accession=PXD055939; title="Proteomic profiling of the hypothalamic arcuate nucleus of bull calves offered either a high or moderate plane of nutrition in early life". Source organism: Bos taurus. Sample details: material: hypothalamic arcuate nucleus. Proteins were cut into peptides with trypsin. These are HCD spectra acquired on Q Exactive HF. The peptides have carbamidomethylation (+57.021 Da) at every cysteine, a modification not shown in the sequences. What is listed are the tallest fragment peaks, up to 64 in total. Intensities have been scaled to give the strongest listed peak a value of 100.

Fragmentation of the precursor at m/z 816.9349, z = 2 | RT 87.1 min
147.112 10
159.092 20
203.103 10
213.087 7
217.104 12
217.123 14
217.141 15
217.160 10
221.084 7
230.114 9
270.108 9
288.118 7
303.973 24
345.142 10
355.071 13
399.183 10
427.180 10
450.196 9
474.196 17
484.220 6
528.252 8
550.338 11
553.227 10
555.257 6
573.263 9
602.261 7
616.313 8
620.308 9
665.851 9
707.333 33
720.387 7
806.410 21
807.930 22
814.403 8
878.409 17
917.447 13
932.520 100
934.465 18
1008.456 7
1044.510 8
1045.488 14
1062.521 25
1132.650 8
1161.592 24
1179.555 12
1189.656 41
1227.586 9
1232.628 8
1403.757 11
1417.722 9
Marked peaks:
* 213.087 = b2-NH3
* 230.114 = b2
* 345.142 = b3
* 427.180 = b4-NH3
* 550.338 = y4
* 807.930 = prec-H2O^2+
* 932.520 = y8
* 1132.650 = y10
* 1189.656 = y11
* 1403.757 = y13
Candidate: QTDVGSLPVADVLYR (90%)
Modifications: none
Precursor error: +2.1 ppm
Matched intensity: 32%
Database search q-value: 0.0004
Protein: HECT domain E3 ubiquitin protein ligase 4 (HECTD4, A0A3Q1MH11)
Location: 248-262
Measured neutral mass: 1631.855 Da
Likely also present: ASEWVQQVSGLMDGK/2 at m/z 817.89, with y1 147.112, b3 288.118, b4 474.196, y6 620.308, y8 806.410, y9 934.465, y10 1062.521, y11 1161.592